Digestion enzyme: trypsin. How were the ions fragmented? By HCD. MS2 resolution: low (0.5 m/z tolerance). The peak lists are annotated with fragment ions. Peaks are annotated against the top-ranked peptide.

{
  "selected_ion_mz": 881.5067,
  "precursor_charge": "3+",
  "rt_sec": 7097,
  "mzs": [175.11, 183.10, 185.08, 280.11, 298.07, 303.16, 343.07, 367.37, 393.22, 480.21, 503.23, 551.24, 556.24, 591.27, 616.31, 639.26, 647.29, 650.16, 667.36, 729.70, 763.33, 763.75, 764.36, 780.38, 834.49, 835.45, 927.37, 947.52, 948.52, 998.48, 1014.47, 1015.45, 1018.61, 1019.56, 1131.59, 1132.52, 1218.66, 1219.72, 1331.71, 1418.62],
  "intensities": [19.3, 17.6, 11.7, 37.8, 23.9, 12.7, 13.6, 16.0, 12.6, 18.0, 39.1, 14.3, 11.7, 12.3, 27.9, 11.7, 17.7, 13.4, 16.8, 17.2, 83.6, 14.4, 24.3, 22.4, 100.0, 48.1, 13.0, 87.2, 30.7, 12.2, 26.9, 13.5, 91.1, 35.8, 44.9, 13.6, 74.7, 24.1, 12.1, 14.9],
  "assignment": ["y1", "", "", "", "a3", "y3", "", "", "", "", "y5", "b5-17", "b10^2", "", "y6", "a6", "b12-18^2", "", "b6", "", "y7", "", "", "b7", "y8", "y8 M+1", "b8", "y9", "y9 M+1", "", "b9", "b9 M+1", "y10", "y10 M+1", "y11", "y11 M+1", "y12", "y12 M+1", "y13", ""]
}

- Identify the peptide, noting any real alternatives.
  * NPNKNVIFSPLSISIALAFLSLGAR, confident, 99%

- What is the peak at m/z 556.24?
  Ion: b10^2. m/z: 556.24. Corresponds to the first 10 residues (NPNKNVIFSP), charge 2+.

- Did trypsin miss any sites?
  1, after K4.

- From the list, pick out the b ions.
  b6, b7, b8, b9 and b10.

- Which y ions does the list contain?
  y1, y3, y5, y6, y7, y8, y9, y10, y11, y12 and y13.